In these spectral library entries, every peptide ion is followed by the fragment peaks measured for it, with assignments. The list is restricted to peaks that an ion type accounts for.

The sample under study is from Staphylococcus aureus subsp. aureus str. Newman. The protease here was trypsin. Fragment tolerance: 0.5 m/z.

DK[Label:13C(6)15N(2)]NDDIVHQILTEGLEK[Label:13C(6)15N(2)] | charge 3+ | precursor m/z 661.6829
454.30 ... 0.13 y4+
473.42 ... 0.14 b8++
528.27 ... 0.26 b9-H2O++
537.32 ... 0.25 b9++
588.52 ... 0.40 y10++
623.49 ... 0.43 y16+++
650.51 ... 0.83 b11++
694.27 ... 0.21 y12++
797.62 ... 0.31 y7+
798.45 ... 0.15 y7+ M+1
809.63 ... 0.21 y14++
841.48 ... 0.22 b15-H2O++
850.32 ... 0.16 b15++
866.68 ... 1.00 y15++
910.60 ... 0.28 y8+
915.35 ... 0.21 b16++
Chance of being right: 99%

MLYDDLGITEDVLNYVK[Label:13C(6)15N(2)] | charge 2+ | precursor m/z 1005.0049
523.36 ... 0.04 b4+
531.42 ... 0.11 y4+
620.20 ... 0.05 b5-H2O+
638.34 ... 0.07 b5+
644.46 ... 0.09 y5+
645.42 ... 0.03 y5+ M+1
733.37 ... 0.04 b6-H2O+
743.56 ... 0.08 y6+
751.43 ... 0.13 b6+
752.32 ... 0.04 b6+ M+1
790.42 ... 0.11 b7-H2O+
808.49 ... 0.10 b7+
858.49 ... 0.19 y7+
859.54 ... 0.09 y7+ M+1
874.26 ... 0.09 y15-H2O++
883.40 ... 0.09 y15++
893.63 ... 0.04 a8+
903.44 ... 0.09 b8-H2O+
921.58 ... 0.39 b8+
922.58 ... 0.11 b8+ M+1
969.64 ... 0.03 y8-H2O+
970.51 ... 0.03 y8-NH3+
987.58 ... 0.24 y8+
988.59 ... 0.12 y8+ M+1
1070.75 ... 0.05 y9-H2O+
1088.65 ... 1.00 y9+
1089.65 ... 0.51 y9+ M+1
1133.67 ... 0.04 b10-H2O+
1201.82 ... 0.26 y10+
1202.84 ... 0.16 y10+ M+1
1258.79 ... 0.68 y11+
1259.78 ... 0.34 y11+ M+1
1371.92 ... 0.14 y12+
1372.90 ... 0.09 y12+ M+1
1478.88 ... 0.04 b13+
1486.98 ... 0.05 y13+
1592.97 ... 0.03 b14+
1593.95 ... 0.03 b14+ M+1
1601.94 ... 0.07 y14+
1603.01 ... 0.08 y14+ M+1
1756.02 ... 0.03 b15+
Chance of being right: 99%